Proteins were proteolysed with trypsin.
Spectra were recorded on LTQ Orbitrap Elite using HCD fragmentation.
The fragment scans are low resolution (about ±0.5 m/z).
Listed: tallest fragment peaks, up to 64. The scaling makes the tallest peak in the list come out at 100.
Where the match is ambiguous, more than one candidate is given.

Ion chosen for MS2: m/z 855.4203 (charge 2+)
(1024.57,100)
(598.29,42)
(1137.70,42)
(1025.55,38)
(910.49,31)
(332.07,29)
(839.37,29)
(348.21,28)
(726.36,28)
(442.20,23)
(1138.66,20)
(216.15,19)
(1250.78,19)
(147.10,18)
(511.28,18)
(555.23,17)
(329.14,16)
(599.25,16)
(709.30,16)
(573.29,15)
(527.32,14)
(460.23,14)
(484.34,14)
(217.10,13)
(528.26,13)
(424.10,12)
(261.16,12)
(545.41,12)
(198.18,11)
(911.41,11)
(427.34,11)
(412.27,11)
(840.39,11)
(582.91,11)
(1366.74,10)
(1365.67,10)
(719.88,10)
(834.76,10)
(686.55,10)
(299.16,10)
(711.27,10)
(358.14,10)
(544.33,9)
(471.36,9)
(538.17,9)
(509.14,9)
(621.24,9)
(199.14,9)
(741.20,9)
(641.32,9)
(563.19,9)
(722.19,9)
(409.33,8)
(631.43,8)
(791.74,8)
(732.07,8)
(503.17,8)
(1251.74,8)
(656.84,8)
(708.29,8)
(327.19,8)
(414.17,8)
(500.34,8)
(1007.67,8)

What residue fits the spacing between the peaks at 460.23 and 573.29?
Gap: 113.06 | Match: leucine or isoleucine (L/I) | Residue mass: 113.08

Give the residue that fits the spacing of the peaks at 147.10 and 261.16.
Taking the difference yields 114.06, in agreement with asparagine (N), residue mass 114.04.

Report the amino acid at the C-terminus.
K (lysine).

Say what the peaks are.
1024.57 [y9]; 598.29 [y5]; 1137.70 [y10]; 1025.55 [y9 isotope]; 910.49 [y8]; 839.37 [y7]; 348.21 [y3]; 726.36 [y6]; 442.20 [b5-H2O]; 1138.66 [y10 isotope]; 216.15 [b3]; 1250.78 [y11]; 147.10 [y1]; 511.28 [y4]; 555.23 [b6-H2O]; 599.25 [y5 isotope]; 709.30 [y6-NH3]; 573.29 [b6]; 460.23 [b5]; 261.16 [y2]; 198.18 [b3-H2O]; 911.41 [y8 isotope]; 840.39 [y7 isotope]; 1366.74 [y12 isotope]; 1365.67 [y12]; 1251.74 [y11 isotope]; 327.19 [b4-H2O]; 1007.67 [y9-NH3]

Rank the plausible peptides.
GASEDLINALQSYSNK
Estimated probability: 0.99
Next best: none close

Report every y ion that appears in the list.
y1, y2, y3, y4, y5, y6, y7, y8, y9, y10, y11 and y12.